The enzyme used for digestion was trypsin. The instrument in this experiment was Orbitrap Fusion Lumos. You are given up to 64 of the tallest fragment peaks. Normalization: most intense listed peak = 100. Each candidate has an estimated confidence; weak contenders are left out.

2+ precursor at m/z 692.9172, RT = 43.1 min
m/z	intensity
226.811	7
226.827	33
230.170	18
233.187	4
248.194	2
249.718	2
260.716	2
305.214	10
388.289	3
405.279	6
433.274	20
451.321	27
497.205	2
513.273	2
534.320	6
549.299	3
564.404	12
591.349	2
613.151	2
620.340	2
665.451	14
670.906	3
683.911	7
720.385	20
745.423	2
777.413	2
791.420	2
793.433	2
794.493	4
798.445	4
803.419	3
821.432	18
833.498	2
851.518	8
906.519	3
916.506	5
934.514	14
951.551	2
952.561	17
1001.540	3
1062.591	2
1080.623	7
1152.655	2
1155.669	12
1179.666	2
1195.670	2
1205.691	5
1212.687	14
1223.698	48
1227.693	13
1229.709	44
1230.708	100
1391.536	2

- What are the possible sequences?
  #1 (+304.21)-QTGETLK(+304.21) [99%]

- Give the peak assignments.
  305.214  cleaved tag
405.279  a1
433.274  b1
451.321  y1
534.320  b2
564.404  y2
591.349  b3
665.451  y3
683.911  parent-H2O^2
720.385  b4
793.433  a5
794.493  y4
803.419  b5-H2O
821.432  b5
833.498  y5-H2O
851.518  y5
906.519  a6
916.506  b6-H2O
934.514  b6
952.561  y6

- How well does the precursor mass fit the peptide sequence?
  Taking 692.9182 as the calculated m/z, the error equals -1.5 ppm.

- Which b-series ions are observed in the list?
  b1, b2, b3, b4, b5 and b6.

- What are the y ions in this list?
  y1, y2, y3, y4, y5 and y6.